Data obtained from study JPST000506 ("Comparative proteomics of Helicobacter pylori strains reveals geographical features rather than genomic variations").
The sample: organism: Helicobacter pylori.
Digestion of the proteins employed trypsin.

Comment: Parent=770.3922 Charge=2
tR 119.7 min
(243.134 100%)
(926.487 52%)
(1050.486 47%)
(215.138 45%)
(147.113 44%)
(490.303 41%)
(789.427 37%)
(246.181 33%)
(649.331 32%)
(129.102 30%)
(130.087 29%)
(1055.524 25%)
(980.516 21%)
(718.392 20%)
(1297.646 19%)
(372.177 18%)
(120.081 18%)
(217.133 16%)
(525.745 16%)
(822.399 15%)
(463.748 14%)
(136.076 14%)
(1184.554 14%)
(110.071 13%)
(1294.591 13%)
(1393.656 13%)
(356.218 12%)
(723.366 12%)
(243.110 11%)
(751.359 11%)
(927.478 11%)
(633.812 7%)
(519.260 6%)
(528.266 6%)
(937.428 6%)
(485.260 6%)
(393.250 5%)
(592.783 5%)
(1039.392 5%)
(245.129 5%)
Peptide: LELEEHANNPFVK
Conf.: 99%
PTMs: none; Theoretical neutral mass: 1538.7729 Da; Cleavages seen: 10 of 12; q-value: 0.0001; Observed mass: 1538.770 Da
Peaks accounted for: imm H = 110.07; imm F = 120.08; y1-H2O = 129.10; y1-NH3 = 130.09; y1 = 147.11; a2 = 215.14; PF-CO internal = 217.13; b2 = 243.13; PF internal = 245.13; y2 = 246.18; b3 = 356.22; ELE internal = 372.18; y3 = 393.25; y8(2+) = 463.75; b4 = 485.26; y4 = 490.30; y9-H2O(2+) = 519.26; b9(2+) = 525.75; y9(2+) = 528.27; y10(2+) = 592.78; y11(2+) = 649.33; y6 = 718.39; a6 = 723.37; b6 = 751.36; y7 = 789.43; b7 = 822.40; y8 = 926.49; b9 = 1050.49; y9 = 1055.52; b11 = 1294.59; y11 = 1297.65